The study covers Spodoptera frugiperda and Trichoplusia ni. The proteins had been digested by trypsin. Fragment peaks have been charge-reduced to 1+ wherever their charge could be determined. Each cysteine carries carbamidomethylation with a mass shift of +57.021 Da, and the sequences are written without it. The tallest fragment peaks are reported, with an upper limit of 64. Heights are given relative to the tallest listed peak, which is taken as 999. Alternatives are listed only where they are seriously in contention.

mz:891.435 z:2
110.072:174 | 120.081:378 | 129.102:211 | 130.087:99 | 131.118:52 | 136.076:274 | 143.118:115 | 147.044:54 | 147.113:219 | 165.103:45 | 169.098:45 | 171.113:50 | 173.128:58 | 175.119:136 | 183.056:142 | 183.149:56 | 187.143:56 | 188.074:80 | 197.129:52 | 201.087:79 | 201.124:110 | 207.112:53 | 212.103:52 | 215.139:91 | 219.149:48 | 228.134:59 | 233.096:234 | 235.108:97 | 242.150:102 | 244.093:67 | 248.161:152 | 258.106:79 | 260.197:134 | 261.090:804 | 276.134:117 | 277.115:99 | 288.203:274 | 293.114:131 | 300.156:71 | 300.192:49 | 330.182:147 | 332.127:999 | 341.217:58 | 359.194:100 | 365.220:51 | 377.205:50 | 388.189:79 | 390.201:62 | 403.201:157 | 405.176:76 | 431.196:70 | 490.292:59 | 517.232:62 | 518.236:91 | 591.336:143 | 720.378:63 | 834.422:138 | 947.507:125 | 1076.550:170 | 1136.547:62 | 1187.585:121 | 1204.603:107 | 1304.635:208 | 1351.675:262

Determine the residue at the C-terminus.
That is lysine (K).

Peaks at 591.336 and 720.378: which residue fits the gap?
The distance between the peaks is 129.042, which fits the residue mass of glutamate (E), 129.043.

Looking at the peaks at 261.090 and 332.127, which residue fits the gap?
Subtraction gives 71.037, which matches the residue mass of alanine (A) (71.037).

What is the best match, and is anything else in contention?
MEAVFQELNETLETK
Match probability: 0.99

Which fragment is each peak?
m/z 120.081: immonium F
m/z 129.102: y(1)-H2O
m/z 130.087: y(1)-NH3
m/z 143.118: AV-CO internal
m/z 147.113: y(1)
m/z 171.113: AV internal
m/z 187.143: TL-CO internal
m/z 197.129: TL-H2O internal
m/z 201.087: EA internal
m/z 215.139: TL internal
m/z 228.134: LN internal
m/z 233.096: a(2)
m/z 244.093: NE internal
m/z 248.161: y(2)
m/z 258.106: QE internal
m/z 261.090: b(2)
m/z 276.134: FQ internal
m/z 300.156: EAV internal
m/z 332.127: b(3)
m/z 359.194: y(3)-H2O
m/z 377.205: y(3)
m/z 403.201: a(4)
m/z 405.176: FQE internal
m/z 431.196: b(4)
m/z 490.292: y(4)
m/z 591.336: y(5)
m/z 720.378: y(6)
m/z 834.422: y(7)
m/z 947.507: y(8)
m/z 1076.550: y(9)
m/z 1187.585: y(10)-NH3
m/z 1204.603: y(10)
m/z 1351.675: y(11)

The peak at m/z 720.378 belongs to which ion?
Peak m/z 720.378 -> y(6): the last 6 residues (ETLETK), charge 1+.